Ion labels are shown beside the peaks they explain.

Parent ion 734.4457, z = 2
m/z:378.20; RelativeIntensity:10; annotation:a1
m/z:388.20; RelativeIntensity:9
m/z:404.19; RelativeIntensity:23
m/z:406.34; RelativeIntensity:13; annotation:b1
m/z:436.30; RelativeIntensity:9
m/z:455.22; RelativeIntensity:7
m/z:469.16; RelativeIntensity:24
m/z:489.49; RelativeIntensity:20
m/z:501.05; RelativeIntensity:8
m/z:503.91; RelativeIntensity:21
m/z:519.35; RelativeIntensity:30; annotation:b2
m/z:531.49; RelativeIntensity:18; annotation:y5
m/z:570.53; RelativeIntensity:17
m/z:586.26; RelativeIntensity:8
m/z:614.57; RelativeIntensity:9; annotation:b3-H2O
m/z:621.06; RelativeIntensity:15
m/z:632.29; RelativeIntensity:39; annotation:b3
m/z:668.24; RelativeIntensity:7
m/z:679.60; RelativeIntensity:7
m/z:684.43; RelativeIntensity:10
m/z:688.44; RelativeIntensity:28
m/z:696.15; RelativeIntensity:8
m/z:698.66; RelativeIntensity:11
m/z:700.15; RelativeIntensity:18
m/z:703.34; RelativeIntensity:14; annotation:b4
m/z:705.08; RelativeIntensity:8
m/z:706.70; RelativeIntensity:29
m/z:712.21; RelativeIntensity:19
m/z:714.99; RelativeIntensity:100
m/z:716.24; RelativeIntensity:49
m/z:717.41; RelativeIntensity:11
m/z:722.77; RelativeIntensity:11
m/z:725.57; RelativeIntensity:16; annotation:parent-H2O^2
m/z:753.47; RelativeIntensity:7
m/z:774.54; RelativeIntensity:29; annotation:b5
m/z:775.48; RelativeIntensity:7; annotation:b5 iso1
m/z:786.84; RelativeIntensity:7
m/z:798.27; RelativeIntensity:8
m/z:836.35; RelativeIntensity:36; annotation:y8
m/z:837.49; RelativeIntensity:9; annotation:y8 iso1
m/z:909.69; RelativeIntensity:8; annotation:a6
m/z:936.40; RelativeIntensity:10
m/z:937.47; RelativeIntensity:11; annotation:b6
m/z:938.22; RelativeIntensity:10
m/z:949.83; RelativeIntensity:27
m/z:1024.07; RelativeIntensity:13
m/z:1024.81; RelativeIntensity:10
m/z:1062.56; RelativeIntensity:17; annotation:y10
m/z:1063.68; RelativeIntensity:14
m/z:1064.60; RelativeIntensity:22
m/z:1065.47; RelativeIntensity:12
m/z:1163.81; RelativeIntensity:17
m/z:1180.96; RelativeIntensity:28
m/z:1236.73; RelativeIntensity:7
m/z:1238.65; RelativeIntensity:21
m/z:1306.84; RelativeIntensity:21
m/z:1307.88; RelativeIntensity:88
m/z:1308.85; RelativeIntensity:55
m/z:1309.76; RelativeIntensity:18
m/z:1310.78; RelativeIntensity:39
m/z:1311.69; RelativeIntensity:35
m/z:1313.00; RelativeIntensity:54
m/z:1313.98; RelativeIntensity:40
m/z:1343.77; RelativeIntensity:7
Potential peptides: {"[TMTpro]-TLIAAYSGVLR": 0.99}
Modified residues: a TMTpro tag on the N-terminus
Precursor error: -0.9 ppm
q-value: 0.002
Protein match: Diacylglycerol O-acyltransferase 2 (Dgat2, Q9DCV3)
Protein positions: 3-13
Taxon: Mus musculus
Order not fixed by the main ion series: S7-R11

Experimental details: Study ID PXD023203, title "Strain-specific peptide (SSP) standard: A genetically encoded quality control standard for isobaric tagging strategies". The biological material was derived from Mus musculus. Experimental condition: material: liver; mixed channels: liver from 8 mouse strains (129S1/SvImJ, A/J, C57BL/6J, CAST/EiJ, NOD/ShiLtJ, NZO/HlLtJ, PWK/PhJ, WSB/EiJ). Digestion enzyme: trypsin. Mass spectrometer: Orbitrap Eclipse. Fragmentation method: CID. The fragment scans are low resolution (about ±0.5 m/z).